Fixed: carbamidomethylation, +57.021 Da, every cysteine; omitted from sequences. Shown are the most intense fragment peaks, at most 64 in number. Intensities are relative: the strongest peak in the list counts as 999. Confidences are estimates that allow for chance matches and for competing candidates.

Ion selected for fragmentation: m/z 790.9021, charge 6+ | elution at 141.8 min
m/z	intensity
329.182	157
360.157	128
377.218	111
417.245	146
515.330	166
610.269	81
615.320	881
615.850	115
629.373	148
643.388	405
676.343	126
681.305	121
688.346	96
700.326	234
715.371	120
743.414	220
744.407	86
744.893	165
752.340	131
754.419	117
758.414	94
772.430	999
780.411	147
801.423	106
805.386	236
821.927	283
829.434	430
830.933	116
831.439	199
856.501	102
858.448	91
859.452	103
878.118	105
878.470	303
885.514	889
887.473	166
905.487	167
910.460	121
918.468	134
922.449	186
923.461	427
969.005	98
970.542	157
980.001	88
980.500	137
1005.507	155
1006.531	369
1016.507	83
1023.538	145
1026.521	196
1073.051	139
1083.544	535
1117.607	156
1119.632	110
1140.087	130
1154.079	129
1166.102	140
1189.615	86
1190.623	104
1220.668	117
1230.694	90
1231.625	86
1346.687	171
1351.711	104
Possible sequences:
1. TNIPFLQNVLSNHQFLHSTVDTQFIDENQELFNLKPTQNR [90%]
Explained intensity: 21% | Cleavages seen: 11 of 39 | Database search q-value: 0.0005 | Protein's organism: Dicentrarchus labrax | Observed mass: 4739.369 Da
Assignments: 615.320 = y5, 743.414 = y6 +K, 856.501 = y7 +L, 970.542 = y8 +N, 1117.607 = y9 +F, 1230.694 = y10 +L, 615.850 = y10(2+), 744.407 = y12(2+) +QE, 801.423 = y13(2+) +N, 923.461 = y15(2+) +DE, 980.001 = y16(2+) +I, 329.182 = b3 +TNI, 980.500 = y16(2+) iso1
Another precursor seems to contribute: AELRDDPIINTHLATLYDNLLEQNLIR, charge 4, m/z 791.67; its peaks: 515.330 = y4, 643.388 = y5, 700.326 = b6, 772.430 = y6, 885.514 = y7, 910.460 = b8

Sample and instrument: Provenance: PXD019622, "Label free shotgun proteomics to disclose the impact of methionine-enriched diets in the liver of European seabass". Sample organism: Dicentrarchus labrax. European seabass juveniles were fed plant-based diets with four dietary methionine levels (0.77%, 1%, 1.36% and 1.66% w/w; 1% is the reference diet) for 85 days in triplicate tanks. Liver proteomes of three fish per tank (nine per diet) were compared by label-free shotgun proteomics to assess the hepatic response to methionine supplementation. The sample: material: liver; time: 85 days of feeding. Cleaved with trypsin. The peptides were measured on Q Exactive.